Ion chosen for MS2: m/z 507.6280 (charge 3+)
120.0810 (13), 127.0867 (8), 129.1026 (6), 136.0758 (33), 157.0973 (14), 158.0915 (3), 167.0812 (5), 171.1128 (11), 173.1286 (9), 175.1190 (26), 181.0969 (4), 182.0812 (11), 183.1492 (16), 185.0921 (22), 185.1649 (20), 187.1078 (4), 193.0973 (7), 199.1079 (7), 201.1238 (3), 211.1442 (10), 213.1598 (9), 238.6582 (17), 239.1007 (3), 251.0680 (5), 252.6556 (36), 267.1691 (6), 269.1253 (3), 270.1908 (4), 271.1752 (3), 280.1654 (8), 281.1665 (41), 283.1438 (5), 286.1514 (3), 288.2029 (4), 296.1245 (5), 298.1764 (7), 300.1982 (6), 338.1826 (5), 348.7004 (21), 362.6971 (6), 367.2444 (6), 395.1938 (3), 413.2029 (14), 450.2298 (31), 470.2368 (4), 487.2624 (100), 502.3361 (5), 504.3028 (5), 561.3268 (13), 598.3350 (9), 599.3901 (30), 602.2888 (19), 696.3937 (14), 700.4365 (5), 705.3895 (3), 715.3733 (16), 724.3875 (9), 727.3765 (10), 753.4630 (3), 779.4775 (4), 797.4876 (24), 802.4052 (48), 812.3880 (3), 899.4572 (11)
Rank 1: RLPHGYPTPTIIR 0.99
Modifications: none; Molecular formula: C70H113N21O17; Calculated monoisotopic mass: 1519.8623 Da; Share of listed intensity explained: 35%; Bonds covered: 10 of 12; Species: Salpingoeca rosetta; Observed mass: 1519.862 Da; Order not shown by the fragments: R1-L2, T10-I11
Fragment ions:
- 127.0867: b2-17^2
- 136.0758: immonium Y
- 158.0915: y1-17
- 175.1190: y1
- 252.6556: b4^2
- 270.1908: b2
- 271.1752: y2-17
- 281.1665: b5^2
- 288.2029: y2
- 300.1982: y5^2
- 362.6971: b6^2
- 367.2444: b3
- 502.3361: y4
- 504.3028: b4
- 561.3268: b5
- 599.3901: y5
- 696.3937: a6
- 700.4365: y6
- 724.3875: b6
- 779.4775: y7-18
- 797.4876: y7

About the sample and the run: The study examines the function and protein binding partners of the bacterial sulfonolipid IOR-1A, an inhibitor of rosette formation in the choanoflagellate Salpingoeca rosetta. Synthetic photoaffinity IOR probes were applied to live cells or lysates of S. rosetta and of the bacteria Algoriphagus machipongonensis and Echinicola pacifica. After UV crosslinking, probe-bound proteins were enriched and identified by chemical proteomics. The digesting enzyme was trypsin.